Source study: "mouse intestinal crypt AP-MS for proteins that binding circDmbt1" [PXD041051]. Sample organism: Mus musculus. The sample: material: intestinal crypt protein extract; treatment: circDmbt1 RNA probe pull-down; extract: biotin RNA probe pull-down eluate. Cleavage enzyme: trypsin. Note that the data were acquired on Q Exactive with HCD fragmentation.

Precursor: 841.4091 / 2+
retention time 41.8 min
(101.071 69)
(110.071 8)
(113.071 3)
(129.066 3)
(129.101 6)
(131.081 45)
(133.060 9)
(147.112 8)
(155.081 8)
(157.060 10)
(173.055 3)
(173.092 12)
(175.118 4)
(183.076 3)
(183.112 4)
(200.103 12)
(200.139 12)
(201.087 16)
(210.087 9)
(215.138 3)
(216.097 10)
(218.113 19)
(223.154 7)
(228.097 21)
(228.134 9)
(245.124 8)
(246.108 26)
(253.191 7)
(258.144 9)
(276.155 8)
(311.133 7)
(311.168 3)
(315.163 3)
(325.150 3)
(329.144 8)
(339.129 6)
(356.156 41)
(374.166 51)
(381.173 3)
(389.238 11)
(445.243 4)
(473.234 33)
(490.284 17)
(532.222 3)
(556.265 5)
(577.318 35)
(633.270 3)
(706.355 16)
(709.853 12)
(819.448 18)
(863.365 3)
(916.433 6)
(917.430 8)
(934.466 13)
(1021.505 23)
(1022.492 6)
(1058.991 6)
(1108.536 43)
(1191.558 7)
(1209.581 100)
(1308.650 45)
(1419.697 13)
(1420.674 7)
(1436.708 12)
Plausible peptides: {"[+57.0215]-TSQVTSSDLESTLEK": "65%", "none of these": "35%"}
Annotation: 1209.581 = y11, 101.071 = Imm-Q, 374.166 = b3, 1308.650 = y12, 131.081 = a1, 1108.536 = y10, 356.156 = b3-H2O, 577.318 = y5, 473.234 = b4, 246.108 = b2, 1021.505 = y9, 228.097 = b2-H2O, 218.113 = a2, 819.448 = y7, 490.284 = y4, 706.355 = y6, 934.466 = y8, 200.139 = internal QV-CO, 1436.708 = y13, 709.853 = y13-H2O++, 389.238 = y3, 216.097 = internal SQ, 258.144 = y2-H2O, 228.134 = internal QV, 276.155 = y2, 147.112 = y1, 129.101 = y1-H2O, 445.243 = a4, 215.138 = internal TL, 863.365 = b8, 315.163 = internal SQV